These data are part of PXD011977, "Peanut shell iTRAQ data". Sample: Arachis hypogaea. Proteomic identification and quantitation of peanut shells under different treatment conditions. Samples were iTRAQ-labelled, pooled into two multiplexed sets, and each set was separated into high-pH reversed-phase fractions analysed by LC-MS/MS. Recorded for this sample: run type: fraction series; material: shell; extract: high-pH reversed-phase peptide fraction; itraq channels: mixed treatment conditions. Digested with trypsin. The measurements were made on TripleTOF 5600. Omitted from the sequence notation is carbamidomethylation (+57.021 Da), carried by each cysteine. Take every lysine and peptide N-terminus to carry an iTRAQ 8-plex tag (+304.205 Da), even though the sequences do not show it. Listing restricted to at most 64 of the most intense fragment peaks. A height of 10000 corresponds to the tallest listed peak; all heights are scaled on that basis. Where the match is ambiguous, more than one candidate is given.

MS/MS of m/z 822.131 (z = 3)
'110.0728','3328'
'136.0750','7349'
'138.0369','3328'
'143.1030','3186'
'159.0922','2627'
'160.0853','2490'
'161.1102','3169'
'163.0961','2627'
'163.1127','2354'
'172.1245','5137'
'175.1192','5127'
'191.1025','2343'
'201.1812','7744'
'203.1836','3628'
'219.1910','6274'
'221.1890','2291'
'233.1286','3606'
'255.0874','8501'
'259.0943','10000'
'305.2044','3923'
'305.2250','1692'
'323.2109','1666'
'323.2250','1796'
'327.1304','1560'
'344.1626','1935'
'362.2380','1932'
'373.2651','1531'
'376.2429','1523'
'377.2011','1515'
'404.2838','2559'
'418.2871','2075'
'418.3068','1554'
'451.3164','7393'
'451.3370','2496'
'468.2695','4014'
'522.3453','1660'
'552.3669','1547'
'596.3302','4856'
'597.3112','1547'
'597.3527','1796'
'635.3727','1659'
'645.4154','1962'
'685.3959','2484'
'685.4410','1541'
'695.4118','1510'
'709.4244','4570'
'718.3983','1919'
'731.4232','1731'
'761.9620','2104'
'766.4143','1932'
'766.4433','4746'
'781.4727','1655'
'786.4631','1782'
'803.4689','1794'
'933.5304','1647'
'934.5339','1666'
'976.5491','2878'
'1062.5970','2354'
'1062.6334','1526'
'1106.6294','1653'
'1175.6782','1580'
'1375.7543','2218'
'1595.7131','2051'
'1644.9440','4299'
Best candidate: YQIGPAQIEALYQYAK
Estimated probability: 99%
Other contenders: none
Formula: C101[13C]14H178N26[15N]2O31
Bond coverage: 11 of 15
Taxon: Arachis hypogaea
Residues the ladder does not order: P5-A6, E9-A10, Y12-Y14
Assigned peaks:
y1+ 451.32
y2+ 522.35
y5+ 976.55
b1+ 468.27
b2+ 596.33
b3+ 709.42
b4+ 766.44
b6+ 934.53
b7+ 1062.60
b8+ 1175.68
b10+ 1375.75
immonium Y 136.08